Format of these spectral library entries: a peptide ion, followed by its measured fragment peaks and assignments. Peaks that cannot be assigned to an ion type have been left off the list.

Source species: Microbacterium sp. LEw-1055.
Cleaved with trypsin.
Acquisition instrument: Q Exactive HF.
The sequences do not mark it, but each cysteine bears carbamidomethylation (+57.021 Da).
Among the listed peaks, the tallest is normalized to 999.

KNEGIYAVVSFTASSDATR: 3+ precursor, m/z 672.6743
143.1174 | 467 = int. GI-CO
145.0968 | 139 = int. TA-CO
158.0923 | 127 = y1-NH3
159.0770 | 228 = int. AS
171.1130 | 404 = int. GI
173.0924 | 124 = int. TA
175.1193 | 548 = y1
207.1130 | 419 = int. YA-CO
235.1072 | 157 = int. YA
259.1435 | 121 = y2-NH3
347.2031 | 717 = y3
372.1885 | 696 = b3
445.1983 | 150 = y4-NH3
542.2959 | 170 = b5
549.2607 | 199 = y5
636.2955 | 769 = y6
688.3209 | 122 = b6-NH3
707.3306 | 999 = y7
776.3896 | 583 = b7
808.3806 | 903 = y8
875.4596 | 614 = b8
955.4462 | 149 = y9
1024.4672 | 161 = y10-H2O
1042.4757 | 463 = y10
Conf.: secure

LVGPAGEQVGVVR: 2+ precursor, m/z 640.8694
102.0556 | 82 = E immonium
127.0867 | 755 = int. GP-CO
141.1025 | 142 = int. PA-CO
155.0815 | 746 = int. GP
158.0919 | 84 = y1-NH3
169.0970 | 88 = int. PA
175.1194 | 392 = y1
185.1648 | 999 = a2
213.1600 | 127 = b2
226.1178 | 220 = int. GPA
274.1872 | 106 = y2
430.2773 | 442 = y4
529.3457 | 293 = y5
657.4039 | 328 = y6
786.4394 | 246 = y7
843.4676 | 722 = y8
914.5017 | 544 = y9
1011.5536 | 78 = y10
1068.5786 | 557 = y11
Conf.: secure